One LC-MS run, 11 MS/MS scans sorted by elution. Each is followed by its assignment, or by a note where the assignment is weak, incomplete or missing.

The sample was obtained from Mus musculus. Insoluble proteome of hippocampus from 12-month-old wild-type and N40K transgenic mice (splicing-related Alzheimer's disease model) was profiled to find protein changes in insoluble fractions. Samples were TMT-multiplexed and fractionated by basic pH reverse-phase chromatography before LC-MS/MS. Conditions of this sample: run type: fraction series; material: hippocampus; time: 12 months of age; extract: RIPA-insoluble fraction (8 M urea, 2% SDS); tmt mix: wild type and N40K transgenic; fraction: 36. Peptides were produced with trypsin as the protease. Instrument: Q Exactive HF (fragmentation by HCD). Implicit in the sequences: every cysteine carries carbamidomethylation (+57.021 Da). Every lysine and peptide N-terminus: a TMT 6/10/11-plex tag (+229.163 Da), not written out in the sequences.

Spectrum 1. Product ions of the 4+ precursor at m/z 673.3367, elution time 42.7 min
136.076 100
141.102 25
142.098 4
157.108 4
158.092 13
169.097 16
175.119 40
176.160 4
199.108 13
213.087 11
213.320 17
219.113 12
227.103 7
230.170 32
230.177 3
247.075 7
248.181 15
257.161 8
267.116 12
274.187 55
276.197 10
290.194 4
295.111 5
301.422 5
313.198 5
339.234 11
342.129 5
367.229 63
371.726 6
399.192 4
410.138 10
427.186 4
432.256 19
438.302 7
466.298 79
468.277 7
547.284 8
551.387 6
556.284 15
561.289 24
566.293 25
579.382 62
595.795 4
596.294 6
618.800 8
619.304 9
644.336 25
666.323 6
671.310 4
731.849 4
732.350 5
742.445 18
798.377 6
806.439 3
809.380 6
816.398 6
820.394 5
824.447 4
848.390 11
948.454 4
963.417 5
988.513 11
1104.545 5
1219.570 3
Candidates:
  HVIYMDAPAPEN(+0.98)GVRQDYEVR selected as M+1 - 0.90
Peak labels: immonium Y = 136.076, int(AP-CO) = 141.102, y1-H2O = 157.108, y1-NH3 = 158.092, int(AP) = 169.097, y1 = 175.119, int(PE-CO) = 199.108, int(PE) = 227.103, whole tag = 230.170, int(MD) = 247.075, y2-NH3 = 257.161, int(YM-CO) = 267.116, y2 = 274.187, b3²⁺ = 290.194, int(YM) = 295.111, int(GVR) = 313.198, a1 = 339.234, int(PEN(+0.98)) = 342.129, b1 = 367.229, b4²⁺ = 371.726, int(YMD) = 410.138, a2 = 438.302, b2 = 466.298, a3 = 551.387, y9²⁺ = 561.289, y4 = 566.293, b3 = 579.382, y10²⁺ = 618.800, y10²⁺ M+1 = 619.304, y12²⁺ = 731.849, y12²⁺ M+1 = 732.350, b4 = 742.445, y6 = 809.380, y7-NH3 = 948.454, b6 = 988.513, y9-NH3 = 1104.545, y10-NH3 = 1219.570

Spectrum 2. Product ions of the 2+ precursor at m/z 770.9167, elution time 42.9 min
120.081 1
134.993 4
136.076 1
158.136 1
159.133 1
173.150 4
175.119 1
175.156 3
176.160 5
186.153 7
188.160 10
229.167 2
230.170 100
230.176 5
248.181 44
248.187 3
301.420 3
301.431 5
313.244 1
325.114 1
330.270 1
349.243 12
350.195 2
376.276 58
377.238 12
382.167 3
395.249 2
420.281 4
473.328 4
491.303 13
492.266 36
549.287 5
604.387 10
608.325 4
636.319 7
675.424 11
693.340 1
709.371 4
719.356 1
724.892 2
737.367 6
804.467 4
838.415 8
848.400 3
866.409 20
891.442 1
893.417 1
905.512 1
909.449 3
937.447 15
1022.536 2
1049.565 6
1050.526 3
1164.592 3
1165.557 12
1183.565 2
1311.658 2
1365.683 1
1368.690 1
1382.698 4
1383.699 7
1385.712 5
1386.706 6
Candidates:
  FN(+0.98)GSTEALDK - 0.99
Peak labels: immonium F = 120.081, whole tag = 230.170, a1 = 349.243, y1 = 376.276, b1 = 377.238, y2 = 491.303, b2 = 492.266, b3 = 549.287, y3 = 604.387, a4 = 608.325, b4 = 636.319, y4 = 675.424, a5 = 709.371, b5-H2O = 719.356, b5 = 737.367, y5 = 804.467, a6 = 838.415, b6-H2O = 848.400, b6 = 866.409, y6 = 905.512, a7 = 909.449, b7 = 937.447, a8 = 1022.536, y8 = 1049.565, b8 = 1050.526, y9 = 1164.592, b9 = 1165.557

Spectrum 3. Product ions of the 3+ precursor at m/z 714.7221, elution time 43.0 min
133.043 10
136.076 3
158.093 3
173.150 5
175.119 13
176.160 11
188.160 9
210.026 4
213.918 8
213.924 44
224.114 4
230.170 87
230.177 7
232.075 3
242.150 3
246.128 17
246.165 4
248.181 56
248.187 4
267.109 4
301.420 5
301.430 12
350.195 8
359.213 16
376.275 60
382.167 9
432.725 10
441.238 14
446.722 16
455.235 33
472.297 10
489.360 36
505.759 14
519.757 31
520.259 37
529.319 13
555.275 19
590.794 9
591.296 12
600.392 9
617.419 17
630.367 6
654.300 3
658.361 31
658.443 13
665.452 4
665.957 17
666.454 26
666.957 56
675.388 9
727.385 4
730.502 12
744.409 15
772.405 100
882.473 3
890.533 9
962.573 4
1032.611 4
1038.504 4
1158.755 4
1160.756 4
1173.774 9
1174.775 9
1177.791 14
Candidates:
  EIGENHEAAACIQLK selected as M+1 - 0.99
Peak labels: immonium C(cam) = 133.043, whole tag = 230.170, int(AC) = 232.075, int(IQ) = 242.150, int(HE) = 267.109, b1 = 359.213, y1 = 376.275, b6-NH3²⁺ = 446.722, b6²⁺ = 455.235, b2 = 472.297, y2 = 489.360, b7²⁺ = 519.757, b7²⁺ M+1 = 520.259, b3 = 529.319, b8²⁺ = 555.275, b9²⁺ = 590.794, b9²⁺ M+1 = 591.296, y3-NH3 = 600.392, y3 = 617.419, a4 = 630.367, b4 = 658.361, y4 = 730.502, a5 = 744.409, b5 = 772.405, y5 = 890.533, y7 = 1032.611, b7 = 1038.504

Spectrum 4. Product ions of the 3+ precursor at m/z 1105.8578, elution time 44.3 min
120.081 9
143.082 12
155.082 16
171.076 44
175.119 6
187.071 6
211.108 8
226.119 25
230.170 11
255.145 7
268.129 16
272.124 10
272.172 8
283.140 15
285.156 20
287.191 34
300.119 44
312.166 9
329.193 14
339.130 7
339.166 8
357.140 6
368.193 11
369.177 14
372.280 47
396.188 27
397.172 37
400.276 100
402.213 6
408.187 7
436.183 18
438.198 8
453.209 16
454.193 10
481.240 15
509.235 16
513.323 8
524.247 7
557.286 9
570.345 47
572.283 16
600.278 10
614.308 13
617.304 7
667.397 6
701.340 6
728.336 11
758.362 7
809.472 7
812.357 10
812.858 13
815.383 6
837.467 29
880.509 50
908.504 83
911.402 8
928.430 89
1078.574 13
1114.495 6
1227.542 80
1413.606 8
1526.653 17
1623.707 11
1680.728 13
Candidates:
  GLP(+15.99)GPP(+15.99)GAP(+15.99)GPQGFQGPP(+15.99)GEP(+15.99)GEP(+15.99)GGSGPMGPR - 0.75
  another sequence or form - 0.25
Peak labels: immonium F = 120.081, int(P(+15.99)G-CO) = 143.082, int(GP) = 155.082, int(P(+15.99)G) = 171.076, y1 = 175.119, int(GE) = 187.071, int(PP(+15.99)) = 211.108, int(PQ) = 226.119, whole tag = 230.170, y2-NH3 = 255.145, int(P(+15.99)GP) = 268.129, y2 = 272.172, int(GPQ) = 283.140, b1 = 287.191, int(P(+15.99)GE) = 300.119, y3-NH3 = 312.166, y3 = 329.193, int(PP(+15.99)GA) = 339.166, int(GEP(+15.99)G) = 357.140, a2 = 372.280, int(P(+15.99)GPQ) = 396.188, int(PP(+15.99)GE) = 397.172, b2 = 400.276, int(P(+15.99)GPP(+15.99)G) = 438.198, int(P(+15.99)GPQG) = 453.209, int(P(+15.99)GPP(+15.99)GA) = 509.235, b3 = 513.323, y5 = 557.286, b4 = 570.345, int(P(+15.99)GPQGF) = 600.278, y6 = 614.308, b5 = 667.397, y7 = 701.340, y8 = 758.362, a7 = 809.472, y17²⁺ = 812.357, y17²⁺ M+1 = 812.858, y9 = 815.383, b7 = 837.467, a8 = 880.509, b8 = 908.504, y10-NH3 = 911.402, y10 = 928.430, b10 = 1078.574, y12 = 1114.495, y13 = 1227.542, y15 = 1413.606, y16 = 1526.653, y17 = 1623.707, y18 = 1680.728

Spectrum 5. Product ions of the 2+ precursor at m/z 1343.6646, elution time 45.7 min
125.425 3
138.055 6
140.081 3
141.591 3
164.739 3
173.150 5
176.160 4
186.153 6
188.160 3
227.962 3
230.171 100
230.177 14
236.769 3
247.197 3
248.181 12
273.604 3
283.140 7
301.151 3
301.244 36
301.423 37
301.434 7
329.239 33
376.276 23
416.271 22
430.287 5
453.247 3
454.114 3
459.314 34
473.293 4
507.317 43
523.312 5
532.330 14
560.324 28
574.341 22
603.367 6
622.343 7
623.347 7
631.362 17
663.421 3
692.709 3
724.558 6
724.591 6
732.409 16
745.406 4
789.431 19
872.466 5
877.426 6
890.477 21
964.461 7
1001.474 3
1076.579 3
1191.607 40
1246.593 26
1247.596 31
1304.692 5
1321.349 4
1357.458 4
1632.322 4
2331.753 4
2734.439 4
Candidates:
  VSGSATGTVSDLAP(+15.99)GQSGMDDMK selected as M+1 - 0.70
  VSGSATGTVSDLAPGQSGM(+15.99)DDMK selected as M+1 - 0.25
Same sequence; the site is what is uncertain.
Peak labels, assuming the first: whole tag = 230.171, a1 = 301.244, b1 = 329.239, y1 = 376.276, b2 = 416.271, b3 = 473.293, y2 = 507.317, a4 = 532.330, b4 = 560.324, a5 = 603.367, y3 = 622.343, y3 M+1 = 623.347, b5 = 631.362, b6 = 732.409, b7 = 789.431, b8-H2O = 872.466, b8 = 890.477, b10 = 1076.579, b11 = 1191.607, b12 = 1304.692

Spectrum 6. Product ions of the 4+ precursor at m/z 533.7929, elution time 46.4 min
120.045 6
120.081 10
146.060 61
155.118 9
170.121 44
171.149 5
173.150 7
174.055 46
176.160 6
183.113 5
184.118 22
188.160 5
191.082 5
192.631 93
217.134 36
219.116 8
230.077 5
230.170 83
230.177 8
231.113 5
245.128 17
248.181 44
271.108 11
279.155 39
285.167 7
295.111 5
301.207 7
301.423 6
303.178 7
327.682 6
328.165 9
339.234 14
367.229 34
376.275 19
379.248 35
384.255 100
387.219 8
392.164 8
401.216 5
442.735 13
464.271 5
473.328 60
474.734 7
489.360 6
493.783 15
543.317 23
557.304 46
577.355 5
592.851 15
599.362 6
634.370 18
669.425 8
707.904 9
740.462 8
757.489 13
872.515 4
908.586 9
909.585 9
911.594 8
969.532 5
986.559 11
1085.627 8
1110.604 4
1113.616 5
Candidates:
  HW(+3.99)PFM(+15.99)VVNDAGRPK - 0.90
Peak labels: immonium F = 120.081, b1²⁺ = 184.118, whole tag = 230.170, b2²⁺ = 279.155, int(AGR) = 285.167, b3²⁺ = 327.682, a1 = 339.234, b1 = 367.229, y1 = 376.275, y5²⁺ = 379.248, int(PFM(+15.99)) = 392.164, b4²⁺ = 401.216, y2 = 473.328, b5²⁺ = 474.734, y7²⁺ = 493.783, y8²⁺ = 543.317, b2 = 557.304, y9²⁺ = 592.851, y4-NH3 = 669.425, y5-NH3 = 740.462, y5 = 757.489, y6 = 872.515, y7-NH3 = 969.532, y7 = 986.559, y8 = 1085.627

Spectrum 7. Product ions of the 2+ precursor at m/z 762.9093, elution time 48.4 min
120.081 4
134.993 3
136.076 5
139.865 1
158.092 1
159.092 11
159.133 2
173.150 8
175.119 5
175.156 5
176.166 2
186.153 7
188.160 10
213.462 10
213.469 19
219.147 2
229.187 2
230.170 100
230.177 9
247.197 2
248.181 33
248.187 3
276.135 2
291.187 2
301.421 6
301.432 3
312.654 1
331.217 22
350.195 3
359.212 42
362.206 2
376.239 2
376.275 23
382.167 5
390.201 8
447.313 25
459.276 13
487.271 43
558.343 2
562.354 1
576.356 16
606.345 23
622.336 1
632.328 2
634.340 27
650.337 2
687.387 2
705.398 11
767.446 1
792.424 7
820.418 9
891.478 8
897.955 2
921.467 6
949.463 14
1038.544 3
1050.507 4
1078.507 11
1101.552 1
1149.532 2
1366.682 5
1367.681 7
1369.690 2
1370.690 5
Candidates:
  EQFWEQ(+0.98)AK - 0.99
Peak labels: immonium F = 120.081, immonium W = 159.092, whole tag = 230.170, int(QF) = 276.135, a1 = 331.217, b1 = 359.212, y1 = 376.275, y2 = 447.313, a2 = 459.276, b2 = 487.271, y3-H2O = 558.343, y3 = 576.356, a3 = 606.345, b3 = 634.340, y4-H2O = 687.387, y4 = 705.398, a4 = 792.424, b4 = 820.418, y5 = 891.478, a5 = 921.467, b5 = 949.463, y6 = 1038.544, a6 = 1050.507, b6 = 1078.507, b7 = 1149.532

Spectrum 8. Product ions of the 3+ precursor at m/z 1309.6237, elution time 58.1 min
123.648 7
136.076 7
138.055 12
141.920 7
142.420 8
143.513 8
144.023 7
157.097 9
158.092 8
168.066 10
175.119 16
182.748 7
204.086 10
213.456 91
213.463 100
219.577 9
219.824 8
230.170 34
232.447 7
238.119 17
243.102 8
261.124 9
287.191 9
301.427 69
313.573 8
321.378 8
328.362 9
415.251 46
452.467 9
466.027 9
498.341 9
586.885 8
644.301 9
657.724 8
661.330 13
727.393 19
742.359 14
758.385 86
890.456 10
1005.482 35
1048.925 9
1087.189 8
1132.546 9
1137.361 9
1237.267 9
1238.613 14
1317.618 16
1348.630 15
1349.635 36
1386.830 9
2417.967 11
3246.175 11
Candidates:
  GQPGSAYDGTGQPSAAYLSMSQGAVANANSTPPPYER - 0.90
Peak labels: immonium Y = 136.076, y1-NH3 = 158.092, y1 = 175.119, whole tag = 230.170, b1 = 287.191, b2 = 415.251, y5-NH3 = 644.301, y5 = 661.330, b6 = 727.393, y6 = 758.385, b7 = 890.456, b8 = 1005.482, b12 = 1348.630

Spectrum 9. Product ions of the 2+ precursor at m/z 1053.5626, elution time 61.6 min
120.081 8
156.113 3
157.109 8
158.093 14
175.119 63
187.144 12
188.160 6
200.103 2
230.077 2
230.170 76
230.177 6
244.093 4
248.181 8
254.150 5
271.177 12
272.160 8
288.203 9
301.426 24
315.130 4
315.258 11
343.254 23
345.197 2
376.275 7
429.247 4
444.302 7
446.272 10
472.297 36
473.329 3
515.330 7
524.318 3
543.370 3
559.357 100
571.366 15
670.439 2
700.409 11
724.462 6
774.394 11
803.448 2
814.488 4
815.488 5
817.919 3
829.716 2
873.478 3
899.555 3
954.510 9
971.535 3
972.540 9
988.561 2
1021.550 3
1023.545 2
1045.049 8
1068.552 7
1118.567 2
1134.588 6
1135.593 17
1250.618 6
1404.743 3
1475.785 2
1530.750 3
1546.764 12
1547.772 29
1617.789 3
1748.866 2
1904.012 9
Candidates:
  LEVERDNFAQ(+0.98)DLGTLR - 0.50
  LEVERDN(+0.98)FAQDLGTLR - 0.20
  another sequence or form - 0.30
Same sequence; the site is what is uncertain.
Peak labels, assuming the first: immonium F = 120.081, y1-H2O = 157.109, y1-NH3 = 158.093, y1 = 175.119, int(DN) = 230.077, whole tag = 230.170, int(LGT-H2O) = 254.150, y2-NH3 = 271.177, int(LGT) = 272.160, y2 = 288.203, a1 = 315.258, b1 = 343.254, y4-NH3 = 429.247, a2 = 444.302, y4 = 446.272, b2 = 472.297, a3 = 543.370, y5 = 559.357, b3 = 571.366, b4 = 700.409, y14²⁺ = 817.919, b6-NH3 = 954.510, b6 = 971.535, p-NH3²⁺ = 1045.049, b7-NH3 = 1068.552, y14-NH3 = 1617.789

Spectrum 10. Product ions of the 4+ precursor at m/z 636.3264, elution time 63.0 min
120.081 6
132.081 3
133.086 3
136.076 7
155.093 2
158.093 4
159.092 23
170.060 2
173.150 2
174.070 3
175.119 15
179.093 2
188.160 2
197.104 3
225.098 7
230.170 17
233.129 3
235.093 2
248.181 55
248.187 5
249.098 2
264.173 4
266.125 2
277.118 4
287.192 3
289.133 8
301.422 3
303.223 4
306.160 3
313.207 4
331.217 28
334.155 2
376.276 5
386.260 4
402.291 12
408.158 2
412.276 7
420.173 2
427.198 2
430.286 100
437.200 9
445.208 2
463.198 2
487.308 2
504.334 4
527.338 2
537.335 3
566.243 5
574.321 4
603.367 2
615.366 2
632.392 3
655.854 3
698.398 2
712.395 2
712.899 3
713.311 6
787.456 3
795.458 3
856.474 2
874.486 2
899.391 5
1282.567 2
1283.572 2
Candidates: no peptide assigned

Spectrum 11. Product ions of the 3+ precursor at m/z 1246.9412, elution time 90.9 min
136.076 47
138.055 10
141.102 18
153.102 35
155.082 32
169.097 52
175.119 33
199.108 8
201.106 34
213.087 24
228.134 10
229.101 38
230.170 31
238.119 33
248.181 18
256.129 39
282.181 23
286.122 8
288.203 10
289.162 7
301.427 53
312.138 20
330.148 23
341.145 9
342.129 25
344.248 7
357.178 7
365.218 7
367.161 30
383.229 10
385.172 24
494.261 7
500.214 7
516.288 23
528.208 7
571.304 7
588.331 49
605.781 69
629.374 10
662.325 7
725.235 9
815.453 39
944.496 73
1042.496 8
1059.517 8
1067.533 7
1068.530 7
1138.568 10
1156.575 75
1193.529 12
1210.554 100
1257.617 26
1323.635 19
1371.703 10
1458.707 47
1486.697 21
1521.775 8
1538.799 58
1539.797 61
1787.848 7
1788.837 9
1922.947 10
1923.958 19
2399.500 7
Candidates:
  RSDSYQEDIYPMTPGTEPALTPDEWLGGINR selected as M+1 - 0.99
Peak labels: immonium Y = 136.076, int(PA-CO) = 141.102, int(PG) = 155.082, int(PA) = 169.097, y1 = 175.119, int(TP) = 199.108, int(PM-CO) = 201.106, int(PD) = 213.087, int(IN) = 228.134, int(PM) = 229.101, whole tag = 230.170, int(TPG-H2O) = 238.119, int(TPG) = 256.129, int(PAL) = 282.181, y2 = 289.162, int(PMT-H2O) = 312.138, int(PMT) = 330.148, int(PDE) = 342.129, int(TPGT) = 357.178, int(PALT) = 383.229, int(PGTE) = 385.172, y5 = 516.288, int(PDEW) = 528.208, b3-NH3 = 571.304, b3 = 588.331, b8²⁺ = 605.781, y6 = 629.374, b9²⁺ = 662.325, y7 = 815.453, y8 = 944.496, y9-NH3 = 1042.496, y9 = 1059.517, y10-H2O = 1138.568, y10 = 1156.575, b8-NH3 = 1193.529, b8 = 1210.554, y11 = 1257.617, b9 = 1323.635, a10 = 1458.707, b10 = 1486.697, y14-NH3 = 1521.775, y14 = 1538.799, y14 M+1 = 1539.797, y18 = 1922.947, y18 M+1 = 1923.958